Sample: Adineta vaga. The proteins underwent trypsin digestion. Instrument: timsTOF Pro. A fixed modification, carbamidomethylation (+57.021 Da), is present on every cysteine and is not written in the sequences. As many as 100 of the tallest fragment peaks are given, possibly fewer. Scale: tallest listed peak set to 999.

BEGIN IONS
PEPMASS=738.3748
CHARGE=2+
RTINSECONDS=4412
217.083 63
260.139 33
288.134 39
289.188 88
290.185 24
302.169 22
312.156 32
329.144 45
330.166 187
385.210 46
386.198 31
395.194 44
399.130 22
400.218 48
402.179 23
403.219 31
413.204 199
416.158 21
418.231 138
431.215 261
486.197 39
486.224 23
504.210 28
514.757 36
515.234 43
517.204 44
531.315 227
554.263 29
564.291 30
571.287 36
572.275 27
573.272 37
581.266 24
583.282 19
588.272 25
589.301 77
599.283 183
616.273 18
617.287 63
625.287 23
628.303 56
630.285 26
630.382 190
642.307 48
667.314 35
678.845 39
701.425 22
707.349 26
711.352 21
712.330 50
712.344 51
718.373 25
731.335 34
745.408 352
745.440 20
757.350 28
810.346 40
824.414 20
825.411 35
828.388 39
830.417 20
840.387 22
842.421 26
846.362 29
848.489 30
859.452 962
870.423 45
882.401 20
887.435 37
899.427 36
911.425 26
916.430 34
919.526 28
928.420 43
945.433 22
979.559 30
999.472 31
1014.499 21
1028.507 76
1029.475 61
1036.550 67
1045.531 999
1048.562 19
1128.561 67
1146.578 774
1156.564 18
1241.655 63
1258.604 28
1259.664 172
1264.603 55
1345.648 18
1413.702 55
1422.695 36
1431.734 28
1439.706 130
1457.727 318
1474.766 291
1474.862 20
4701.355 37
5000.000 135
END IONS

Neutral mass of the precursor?
The expression (m/z − 1.00728) × 2 evaluates to 1474.735 Da.

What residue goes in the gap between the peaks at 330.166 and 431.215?
The distance between the peaks is 101.049, which fits the residue mass of threonine (T), 101.048.

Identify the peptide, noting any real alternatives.
TDLTWNDVLEAAK
Match confidence: 0.99

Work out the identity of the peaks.
217.083 b2; 260.139 int. TW-CO; 288.134 int. TW; 289.188 y3; 302.169 a3; 312.156 b3-H2O; 329.144 int. NDV; 330.166 b3; 385.210 int. LEAA; 400.218 y4-H2O; 402.179 int. TWN; 403.219 a4; 413.204 b4-H2O; 416.158 int. WND; 418.231 y4; 431.215 b4; 514.757 y9-NH3 2+; 517.204 int. TWND; 531.315 y5; 589.301 a5; 599.283 b5-H2O; 617.287 b5; 630.382 y6; 678.845 y12-H2O 2+; 731.335 b6; 745.408 y7; 842.421 y8-NH3; 846.362 b7; 859.452 y8; 945.433 b8; 1028.507 y9-NH3; 1045.531 y9; 1128.561 y10-H2O; 1146.578 y10; 1241.655 y11-H2O; 1258.604 b11; 1259.664 y11